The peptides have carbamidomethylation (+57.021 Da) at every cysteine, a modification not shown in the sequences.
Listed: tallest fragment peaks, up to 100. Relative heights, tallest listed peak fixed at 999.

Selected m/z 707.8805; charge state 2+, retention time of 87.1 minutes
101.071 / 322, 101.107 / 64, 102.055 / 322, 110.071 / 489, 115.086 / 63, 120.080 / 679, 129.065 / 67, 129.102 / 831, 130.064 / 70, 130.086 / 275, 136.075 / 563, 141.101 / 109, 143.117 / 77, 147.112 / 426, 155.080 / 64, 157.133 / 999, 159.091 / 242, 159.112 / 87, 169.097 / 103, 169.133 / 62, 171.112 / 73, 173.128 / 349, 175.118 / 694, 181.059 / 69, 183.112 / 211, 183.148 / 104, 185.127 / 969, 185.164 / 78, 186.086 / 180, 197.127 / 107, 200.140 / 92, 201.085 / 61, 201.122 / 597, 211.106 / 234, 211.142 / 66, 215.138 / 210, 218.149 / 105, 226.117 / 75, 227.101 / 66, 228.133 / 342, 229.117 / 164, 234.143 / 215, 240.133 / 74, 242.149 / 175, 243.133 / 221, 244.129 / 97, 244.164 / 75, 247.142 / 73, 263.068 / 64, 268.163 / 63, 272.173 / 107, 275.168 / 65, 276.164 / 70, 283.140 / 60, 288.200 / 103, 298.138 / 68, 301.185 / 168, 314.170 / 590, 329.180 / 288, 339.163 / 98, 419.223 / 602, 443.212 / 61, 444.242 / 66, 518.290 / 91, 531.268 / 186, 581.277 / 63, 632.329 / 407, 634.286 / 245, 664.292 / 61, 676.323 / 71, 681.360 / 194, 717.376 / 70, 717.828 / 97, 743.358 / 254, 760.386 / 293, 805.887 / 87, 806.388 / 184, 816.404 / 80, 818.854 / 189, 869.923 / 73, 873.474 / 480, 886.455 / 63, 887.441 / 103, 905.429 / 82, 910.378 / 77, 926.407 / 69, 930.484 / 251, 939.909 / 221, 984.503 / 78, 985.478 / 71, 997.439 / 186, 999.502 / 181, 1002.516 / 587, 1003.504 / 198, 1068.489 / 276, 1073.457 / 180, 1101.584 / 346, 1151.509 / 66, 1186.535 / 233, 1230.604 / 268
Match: ALEVELQNVGQSK
Conf.: 99%
Other possibilities: none
Calculated mass: 1413.7464 Da
Explained intensity: 39%
Protein match: Golgin subfamily A member 3 (Golga3, P55937)
Protein's organism: Mus musculus
Measured neutral mass: 1413.746 Da
Residues whose order the peaks leave open: A1-L2, G10-Q11
Ions assigned: 101.071 (Q immonium), 101.107 (K immonium), 102.055 (E immonium), 129.102 (y1-H2O), 130.086 (y1-NH3), 147.112 (y1), 157.133 (a2), 185.127 (b2), 234.143 (y2), 314.170 (b3), 419.223 (y4), 518.290 (y5), 632.329 (y6), 743.358 (y7-NH3), 760.386 (y7), 873.474 (y8), 984.503 (y9-H2O), 1002.516 (y9), 1101.584 (y10)

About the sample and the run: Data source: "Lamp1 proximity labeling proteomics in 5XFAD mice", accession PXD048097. organism=Mus musculus. Experimental condition: treatment: proximity labeling with Lamp1 bait. Proteins were cut into peptides with trypsin. MS2 spectra: HCD, acquired on Q Exactive.